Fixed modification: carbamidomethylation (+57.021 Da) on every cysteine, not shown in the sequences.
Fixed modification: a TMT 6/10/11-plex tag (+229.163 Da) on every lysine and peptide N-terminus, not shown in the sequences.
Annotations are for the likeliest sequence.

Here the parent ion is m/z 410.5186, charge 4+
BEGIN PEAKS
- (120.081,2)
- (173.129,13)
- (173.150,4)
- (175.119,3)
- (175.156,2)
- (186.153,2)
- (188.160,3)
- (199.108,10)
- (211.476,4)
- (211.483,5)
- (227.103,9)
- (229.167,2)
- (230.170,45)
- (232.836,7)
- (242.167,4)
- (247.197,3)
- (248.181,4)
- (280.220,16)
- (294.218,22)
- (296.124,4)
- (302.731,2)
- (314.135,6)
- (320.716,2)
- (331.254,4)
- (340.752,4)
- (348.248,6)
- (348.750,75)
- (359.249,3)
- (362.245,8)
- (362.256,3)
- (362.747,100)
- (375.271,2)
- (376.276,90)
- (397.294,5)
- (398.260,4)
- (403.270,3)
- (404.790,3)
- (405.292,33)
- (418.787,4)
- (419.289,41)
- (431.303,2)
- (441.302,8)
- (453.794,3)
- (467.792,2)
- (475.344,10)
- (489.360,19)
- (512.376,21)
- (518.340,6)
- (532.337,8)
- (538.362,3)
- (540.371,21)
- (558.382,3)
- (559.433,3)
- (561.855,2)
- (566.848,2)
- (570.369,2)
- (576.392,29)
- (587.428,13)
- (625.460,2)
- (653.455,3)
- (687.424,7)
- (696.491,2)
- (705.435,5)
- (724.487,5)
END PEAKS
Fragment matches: 199.108 = internal PE-CO; 227.103 = internal PE; 230.170 = whole tag; 242.167 = b2^3; 294.218 = b1^2; 296.124 = internal PES-H2O; 314.135 = internal PES; 359.249 = y1-NH3; 362.747 = b2^2; 376.276 = y1; 419.289 = b3^2; 489.360 = y2; 532.337 = b5^2; 558.382 = y3-H2O; 559.433 = a1; 566.848 = b6-H2O^2; 576.392 = y3; 587.428 = b1; 687.424 = y4-H2O; 696.491 = a2; 705.435 = y4; 724.487 = b2
Shortlist:
  KHLPESLK 99%
PTMs: only the fixed ones
Chemical formula: C67[13C]12H134N15[15N]3O18
Monoisotopic mass: 1638.0437 Da
Precursor mass error: +1.0 ppm
Backbone bonds with an ion: 7 of 7
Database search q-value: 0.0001
From protein: Glycine N-acyltransferase-like protein Keg1 (Keg1, Q9DCY0)
Position in protein: 19-26
Taxon: Mus musculus
Observed mass: 1638.045 Da

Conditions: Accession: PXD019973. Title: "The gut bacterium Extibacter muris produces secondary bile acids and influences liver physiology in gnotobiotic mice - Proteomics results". Material from Mus musculus was analysed. Experimental condition: material: liver. Cleaved with trypsin. The instrument was Q Exactive HF.